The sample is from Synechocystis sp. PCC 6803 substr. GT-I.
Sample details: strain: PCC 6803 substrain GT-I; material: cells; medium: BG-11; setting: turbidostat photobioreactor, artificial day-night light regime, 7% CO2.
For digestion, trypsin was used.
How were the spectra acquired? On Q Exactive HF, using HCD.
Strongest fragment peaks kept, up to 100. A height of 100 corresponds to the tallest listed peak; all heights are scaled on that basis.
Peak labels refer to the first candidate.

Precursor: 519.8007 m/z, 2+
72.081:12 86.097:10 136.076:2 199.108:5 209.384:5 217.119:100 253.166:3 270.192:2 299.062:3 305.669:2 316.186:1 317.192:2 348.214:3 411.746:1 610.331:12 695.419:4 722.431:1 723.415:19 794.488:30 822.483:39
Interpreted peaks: [(217.119, "y2 +PT"), (316.186, "y3 +V"), (270.192, "b2 +LR"), (610.331, "b5 +PNE"), (305.669, "b5(2+)"), (723.415, "b6 +L"), (822.483, "b7 +V"), (411.746, "b7(2+)"), (199.108, "y2-H2O"), (253.166, "b2-NH3"), (695.419, "a6"), (794.488, "a7"), (72.081, "imm(V)"), (86.097, "imm(L/I)")]
Assignment: LRPNELVPT
How sure: 99%
Modified residues: none | Formula: C46H79N13O14 | Calculated mass: 1037.5869 Da | Protein: Ycf34 gene product (ycf34, P74777) | Measured neutral mass: 1037.587 Da | Residues the ladder does not order: L1-R2, P3-E5, P8-T9